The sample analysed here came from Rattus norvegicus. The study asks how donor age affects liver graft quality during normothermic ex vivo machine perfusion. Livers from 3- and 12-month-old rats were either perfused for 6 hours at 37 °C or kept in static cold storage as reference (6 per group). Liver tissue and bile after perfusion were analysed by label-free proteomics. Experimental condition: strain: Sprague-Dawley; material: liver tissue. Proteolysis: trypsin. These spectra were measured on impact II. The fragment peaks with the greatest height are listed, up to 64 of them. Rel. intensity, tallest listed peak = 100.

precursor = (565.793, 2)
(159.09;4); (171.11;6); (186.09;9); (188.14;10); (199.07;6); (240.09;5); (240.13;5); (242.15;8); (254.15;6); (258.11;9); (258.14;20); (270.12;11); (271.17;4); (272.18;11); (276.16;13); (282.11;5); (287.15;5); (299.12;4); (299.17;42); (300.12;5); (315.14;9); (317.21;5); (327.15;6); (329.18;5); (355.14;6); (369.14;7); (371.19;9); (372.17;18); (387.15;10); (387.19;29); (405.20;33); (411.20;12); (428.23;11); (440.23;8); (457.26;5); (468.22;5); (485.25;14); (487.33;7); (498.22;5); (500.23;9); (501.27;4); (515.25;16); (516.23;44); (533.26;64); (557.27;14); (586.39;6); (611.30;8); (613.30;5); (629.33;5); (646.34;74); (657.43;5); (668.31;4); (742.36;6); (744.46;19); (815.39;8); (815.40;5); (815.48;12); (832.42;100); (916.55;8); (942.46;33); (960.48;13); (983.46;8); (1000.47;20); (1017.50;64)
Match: LGQWLQEEK (near certain)
Modified residues: none
Calculated mass: 1129.5768 Da
Share of listed intensity explained: 77%
From protein: Carbamoyl-phosphate synthase [ammonia], mitochondrial (Cps1, P07756)
Measured neutral mass: 1129.571 Da
Peptide ends: one end was not made by the enzyme
Stretches of unproven order: E8-K9
Matched peaks:
(159.09;4) = immonium W; (171.11;6) = b_2; (186.09;9) = internal GQ; (188.14;10) = ?; (199.07;6) = ?; (240.09;5) = ?; (240.13;5) = ?; (242.15;8) = internal LQ; (254.15;6) = ?; (258.11;9) = internal QE; (258.14;20) = y_2-H2O; (270.12;11) = ?; (271.17;4) = a_3; (272.18;11) = ?; (276.16;13) = y_2; (282.11;5) = ?; (287.15;5) = internal QW-CO; (299.12;4) = ?; (299.17;42) = b_3; (300.12;5) = ?; (315.14;9) = internal QW; (317.21;5) = ?; (327.15;6) = ?; (329.18;5) = ?; (355.14;6) = ?; (369.14;7) = internal QEE-H2O; (371.19;9) = internal LQE; (372.17;18) = internal GQW; (387.15;10) = internal QEE; (387.19;29) = y_3-H2O; (405.20;33) = y_3; (411.20;12) = ?; (428.23;11) = internal QWL; (440.23;8) = ?; (457.26;5) = a_4; (468.22;5) = b_4-NH3; (485.25;14) = b_4; (487.33;7) = ?; (498.22;5) = ?; (500.23;9) = internal LQEE; (501.27;4) = ?; (515.25;16) = y_4-H2O; (516.23;44) = y_4-NH3; (533.26;64) = y_4; (557.27;14) = internal WLQE; (586.39;6) = ?; (611.30;8) = ?; (613.30;5) = ?; (629.33;5) = ?; (646.34;74) = y_5; (657.43;5) = ?; (668.31;4) = ?; (742.36;6) = ?; (744.46;19) = ?; (815.39;8) = y_6-NH3; (815.40;5) = ?; (815.48;12) = ?; (832.42;100) = y_6; (916.55;8) = ?; (942.46;33) = y_7-H2O; (960.48;13) = y_7; (983.46;8) = ?; (1000.47;20) = y_8-NH3; (1017.50;64) = y_8